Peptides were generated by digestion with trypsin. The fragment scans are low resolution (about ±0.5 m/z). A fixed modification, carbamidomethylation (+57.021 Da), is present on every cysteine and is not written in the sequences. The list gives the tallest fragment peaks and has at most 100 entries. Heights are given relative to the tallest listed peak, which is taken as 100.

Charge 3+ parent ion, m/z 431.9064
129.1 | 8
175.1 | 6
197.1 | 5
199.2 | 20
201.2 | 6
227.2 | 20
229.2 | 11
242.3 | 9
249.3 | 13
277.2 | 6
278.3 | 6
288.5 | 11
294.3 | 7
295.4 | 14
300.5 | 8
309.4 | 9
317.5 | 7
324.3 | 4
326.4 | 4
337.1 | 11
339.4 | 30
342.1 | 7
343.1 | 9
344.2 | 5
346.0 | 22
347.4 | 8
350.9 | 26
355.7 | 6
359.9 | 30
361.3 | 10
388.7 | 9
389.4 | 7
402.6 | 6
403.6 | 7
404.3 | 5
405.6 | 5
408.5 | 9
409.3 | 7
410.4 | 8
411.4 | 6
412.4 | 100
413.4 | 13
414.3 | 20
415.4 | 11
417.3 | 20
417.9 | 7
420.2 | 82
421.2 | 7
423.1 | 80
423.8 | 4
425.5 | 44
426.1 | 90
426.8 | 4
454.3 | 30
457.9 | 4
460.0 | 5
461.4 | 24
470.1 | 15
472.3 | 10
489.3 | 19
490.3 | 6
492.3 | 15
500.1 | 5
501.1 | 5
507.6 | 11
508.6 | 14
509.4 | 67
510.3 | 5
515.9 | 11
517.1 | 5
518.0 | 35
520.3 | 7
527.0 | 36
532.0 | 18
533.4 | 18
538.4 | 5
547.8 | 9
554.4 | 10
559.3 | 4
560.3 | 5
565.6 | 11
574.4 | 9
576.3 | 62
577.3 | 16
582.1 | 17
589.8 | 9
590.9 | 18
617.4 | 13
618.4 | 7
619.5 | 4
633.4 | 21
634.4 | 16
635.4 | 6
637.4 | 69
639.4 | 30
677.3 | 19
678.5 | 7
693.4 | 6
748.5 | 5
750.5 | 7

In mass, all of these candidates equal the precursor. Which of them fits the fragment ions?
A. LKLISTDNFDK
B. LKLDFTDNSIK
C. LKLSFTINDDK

B, that is, LKLDFTDNSIK.

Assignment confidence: 0.99
Labelled peaks:
426.1 → precursor-H2O^3+
576.3 → y5
527.0 → y9^2+
518.0 → b9^2+
339.4 → y6^2+
359.9 → b6^2+
461.4 → y4
417.3 → b7^2+
677.3 → y6
590.9 → y10^2+
577.3 → y5 iso1
617.4 → b5
309.4 → b5^2+
242.3 → b2 or y2-H2O
574.4 → b10^2+
347.4 → y3
678.5 → y6 iso1
618.4 → b5 iso1